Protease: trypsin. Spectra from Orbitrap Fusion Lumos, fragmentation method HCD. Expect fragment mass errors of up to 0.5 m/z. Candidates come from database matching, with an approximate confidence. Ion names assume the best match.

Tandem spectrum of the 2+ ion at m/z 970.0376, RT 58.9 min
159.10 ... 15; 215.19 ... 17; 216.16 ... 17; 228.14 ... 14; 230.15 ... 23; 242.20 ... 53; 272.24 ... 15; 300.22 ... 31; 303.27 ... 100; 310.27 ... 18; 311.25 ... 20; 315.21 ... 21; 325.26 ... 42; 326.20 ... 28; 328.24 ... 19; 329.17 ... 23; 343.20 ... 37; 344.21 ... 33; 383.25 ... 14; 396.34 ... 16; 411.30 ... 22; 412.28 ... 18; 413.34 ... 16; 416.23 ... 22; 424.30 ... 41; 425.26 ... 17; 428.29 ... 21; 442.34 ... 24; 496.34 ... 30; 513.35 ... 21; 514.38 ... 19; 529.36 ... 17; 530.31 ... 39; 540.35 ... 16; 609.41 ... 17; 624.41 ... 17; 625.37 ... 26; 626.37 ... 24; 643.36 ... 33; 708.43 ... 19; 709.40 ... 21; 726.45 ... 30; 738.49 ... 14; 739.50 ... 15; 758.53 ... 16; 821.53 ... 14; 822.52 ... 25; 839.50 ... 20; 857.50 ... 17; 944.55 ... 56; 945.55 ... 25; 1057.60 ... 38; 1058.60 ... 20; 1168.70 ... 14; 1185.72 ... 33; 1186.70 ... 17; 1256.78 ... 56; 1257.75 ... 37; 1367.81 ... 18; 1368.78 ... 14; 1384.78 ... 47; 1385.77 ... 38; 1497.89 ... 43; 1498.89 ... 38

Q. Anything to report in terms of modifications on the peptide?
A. No modification to report.

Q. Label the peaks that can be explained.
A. {"b2": 242.20, "y2": 303.27, "a3": 315.21, "b3-H2O": 325.26, "b3": 343.20, "b4-H2O": 424.30, "b4": 442.34, "y4-H2O": 513.35, "y9^2": 529.36, "a7": 726.45, "y6": 758.53, "y8": 944.55, "y8 isotope": 945.55, "y9": 1057.60, "y9 isotope": 1058.60, "y10-NH3": 1168.70, "y10": 1185.72, "y10 isotope": 1186.70, "y11": 1256.78, "y11 isotope": 1257.75, "y12-NH3": 1367.81, "y12-NH3 isotope": 1368.78, "y12": 1384.78, "y12 isotope": 1385.77, "y13": 1497.89, "y13 isotope": 1498.89}

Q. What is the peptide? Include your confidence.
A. LQTVIQAQLGENLLDQR
Estimated probability: 0.99
Close rivals: nothing close

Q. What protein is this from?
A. Uncharacterized protein (Tb09.211.1900, Q38DW4), residues 136 to 152.